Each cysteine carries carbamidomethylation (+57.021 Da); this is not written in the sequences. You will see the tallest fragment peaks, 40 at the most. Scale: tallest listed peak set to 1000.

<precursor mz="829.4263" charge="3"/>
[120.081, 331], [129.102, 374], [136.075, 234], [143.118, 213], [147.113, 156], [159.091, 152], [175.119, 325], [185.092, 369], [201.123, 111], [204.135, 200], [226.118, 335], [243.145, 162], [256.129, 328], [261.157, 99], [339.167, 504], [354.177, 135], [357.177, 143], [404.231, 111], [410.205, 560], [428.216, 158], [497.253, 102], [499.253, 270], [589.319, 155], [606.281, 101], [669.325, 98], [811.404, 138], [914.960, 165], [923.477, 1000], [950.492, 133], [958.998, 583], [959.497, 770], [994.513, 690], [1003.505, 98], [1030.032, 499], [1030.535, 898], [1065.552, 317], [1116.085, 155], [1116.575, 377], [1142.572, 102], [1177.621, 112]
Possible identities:
* [+42.0106]-AAATAAAAPQQLSDEELFSQLRR, 0.90
PTMs: acetylation on the N-terminus; Precursor error: +0.4 ppm; Explained intensity: 73%; Bond coverage: 9 of 22; Protein: Inner nuclear membrane protein Man1 (Lemd3, Q9WU40)
Annotated peaks:
[120.081, 331] imm(F), [129.102, 374] ?, [136.075, 234] ?, [143.118, 213] ?, [147.113, 156] ?, [159.091, 152] ?, [175.119, 325] y1, [185.092, 369] b2, [201.123, 111] LS internal, [204.135, 200] ?, [226.118, 335] PQ internal, [243.145, 162] ?, [256.129, 328] b3, [261.157, 99] ?, [339.167, 504] b4-H2O, [354.177, 135] PQQ internal, [357.177, 143] b4, [404.231, 111] ?, [410.205, 560] b5-H2O, [428.216, 158] b5, [497.253, 102] ?, [499.253, 270] b6, [589.319, 155] y9++, [606.281, 101] ?, [669.325, 98] PQQLSD internal, [811.404, 138] ?, [914.960, 165] y15-NH3++, [923.477, 1000] y15++, [950.492, 133] y16-NH3++, [958.998, 583] y16++, [959.497, 770] y16++ 13C, [994.513, 690] ?, [1003.505, 98] ?, [1030.032, 499] y18++, [1030.535, 898] y18++ 13C, [1065.552, 317] y19++, [1116.085, 155] y20++, [1116.575, 377] ?, [1142.572, 102] y21-H2O++, [1177.621, 112] y9

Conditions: Taxon: Mus musculus. The proteins were cleaved with trypsin. Note that the data were acquired on Orbitrap Eclipse with HCD fragmentation.